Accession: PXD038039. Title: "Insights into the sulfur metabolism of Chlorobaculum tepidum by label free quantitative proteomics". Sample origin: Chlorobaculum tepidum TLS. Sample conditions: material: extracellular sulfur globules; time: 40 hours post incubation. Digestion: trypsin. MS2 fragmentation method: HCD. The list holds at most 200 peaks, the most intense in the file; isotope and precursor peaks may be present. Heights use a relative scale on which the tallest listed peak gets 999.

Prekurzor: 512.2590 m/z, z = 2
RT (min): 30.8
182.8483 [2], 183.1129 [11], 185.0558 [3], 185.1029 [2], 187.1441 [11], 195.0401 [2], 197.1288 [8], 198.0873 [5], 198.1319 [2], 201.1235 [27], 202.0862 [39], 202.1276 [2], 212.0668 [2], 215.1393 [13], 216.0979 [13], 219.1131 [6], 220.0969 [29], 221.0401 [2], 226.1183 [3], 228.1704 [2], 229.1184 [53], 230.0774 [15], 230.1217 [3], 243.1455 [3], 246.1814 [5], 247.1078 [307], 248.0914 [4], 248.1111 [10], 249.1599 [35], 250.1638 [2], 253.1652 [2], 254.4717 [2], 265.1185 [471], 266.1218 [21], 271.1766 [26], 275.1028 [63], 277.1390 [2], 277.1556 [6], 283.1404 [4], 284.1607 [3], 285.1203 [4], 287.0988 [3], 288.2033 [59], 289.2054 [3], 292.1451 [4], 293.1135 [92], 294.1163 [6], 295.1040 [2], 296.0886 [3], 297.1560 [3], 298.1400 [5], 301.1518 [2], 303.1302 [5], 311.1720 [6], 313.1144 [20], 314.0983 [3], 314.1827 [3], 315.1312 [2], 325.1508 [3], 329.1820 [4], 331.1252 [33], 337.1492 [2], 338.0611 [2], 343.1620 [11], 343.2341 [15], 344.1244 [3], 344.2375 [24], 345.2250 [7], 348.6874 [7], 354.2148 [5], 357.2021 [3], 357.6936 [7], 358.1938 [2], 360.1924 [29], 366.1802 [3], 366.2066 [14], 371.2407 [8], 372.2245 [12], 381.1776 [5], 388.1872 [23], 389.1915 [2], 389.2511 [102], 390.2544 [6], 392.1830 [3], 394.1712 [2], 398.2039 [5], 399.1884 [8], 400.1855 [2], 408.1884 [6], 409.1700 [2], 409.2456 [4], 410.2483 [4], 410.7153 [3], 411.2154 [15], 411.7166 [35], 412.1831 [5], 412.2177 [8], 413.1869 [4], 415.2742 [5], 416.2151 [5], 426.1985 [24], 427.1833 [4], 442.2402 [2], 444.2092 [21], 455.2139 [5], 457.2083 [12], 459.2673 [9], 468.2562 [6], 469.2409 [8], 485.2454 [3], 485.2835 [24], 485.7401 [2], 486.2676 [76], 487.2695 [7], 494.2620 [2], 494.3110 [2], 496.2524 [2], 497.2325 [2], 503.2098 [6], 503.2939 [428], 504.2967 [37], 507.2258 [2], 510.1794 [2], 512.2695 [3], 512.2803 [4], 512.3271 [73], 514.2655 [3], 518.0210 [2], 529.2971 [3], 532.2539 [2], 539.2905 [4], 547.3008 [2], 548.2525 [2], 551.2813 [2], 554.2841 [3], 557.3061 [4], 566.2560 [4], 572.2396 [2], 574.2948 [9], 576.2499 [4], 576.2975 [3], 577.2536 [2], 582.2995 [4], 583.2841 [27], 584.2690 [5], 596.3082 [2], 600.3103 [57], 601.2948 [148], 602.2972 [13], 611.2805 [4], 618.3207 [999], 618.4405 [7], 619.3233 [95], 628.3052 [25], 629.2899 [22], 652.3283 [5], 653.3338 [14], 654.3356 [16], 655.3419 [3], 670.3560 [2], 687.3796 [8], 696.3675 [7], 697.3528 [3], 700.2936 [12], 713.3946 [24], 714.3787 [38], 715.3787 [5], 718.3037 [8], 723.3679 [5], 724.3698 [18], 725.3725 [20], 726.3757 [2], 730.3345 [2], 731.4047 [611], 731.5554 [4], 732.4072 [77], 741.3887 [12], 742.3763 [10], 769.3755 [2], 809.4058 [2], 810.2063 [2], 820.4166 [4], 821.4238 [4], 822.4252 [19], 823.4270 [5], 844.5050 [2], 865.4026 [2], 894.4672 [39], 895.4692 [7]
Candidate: EYIDNTIR, probability 99%
Modified residues: none; Formula: C44H70N12O16; Precursor error: +0.2 ppm; Matched intensity: 76%; Cleavages seen: 6 of 7; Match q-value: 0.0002; Order not shown by the fragments: I7-R8
Peak annotations:
  187.1441 TI-CO internal
  197.1288 TI-H2O internal
  198.0873 NT-H2O internal
  198.1319 TI-H2O internal 13C
  215.1393 TI internal
  216.0979 NT internal
  229.1184 ID internal
  230.0774 DN internal
  230.1217 ID internal 13C
  243.1455 y_4-H2O 2+
  249.1599 YI-CO internal
  250.1638 YI-CO internal 13C
  265.1185 a_2
  266.1218 a_2 13C
  271.1766 y_2-NH3
  275.1028 b_2-H2O
  277.1556 YI internal
  288.2033 y_2
  289.2054 y_2 13C
  293.1135 b_2
  294.1163 b_2 13C
  301.1518 y_5-NH3 2+
  311.1720 NTI-H2O internal
  313.1144 DNT-H2O internal
  329.1820 NTI internal
  331.1252 DNT internal
  343.1620 IDN internal
  357.2021 y_6-H2O 2+
  357.6936 y_6-NH3 2+
  358.1938 y_6-NH3 2+ 13C
  366.2066 y_6 2+
  371.2407 y_3-H2O
  372.2245 y_3-NH3
  388.1872 b_3-H2O
  389.1915 b_3-H2O 13C
  389.2511 y_3
  390.2544 y_3 13C
  392.1830 YID internal
  444.2092 IDNT internal
  485.2835 y_4-H2O
  486.2676 y_4-NH3
  487.2695 y_4-NH3 13C
  503.2098 b_4-H2O
  503.2939 y_4
  504.2967 y_4 13C
  600.3103 y_5-H2O
  601.2948 y_5-NH3
  602.2972 y_5-NH3 13C
  618.3207 y_5
  619.3233 y_5 13C
  713.3946 y_6-H2O
  714.3787 y_6-NH3
  715.3787 y_6-NH3 13C
  718.3037 b_6-H2O
  731.4047 y_6
  732.4072 y_6 13C
  894.4672 y_7
  895.4692 y_7 13C
Looks chimeric with: SIPAGADYVK, charge 2, m/z 510.77; its peaks: b_2 201.1235, y_2 246.1814, y_3 409.2456, y_6 652.3283, y_7 723.3679, y_8 820.4166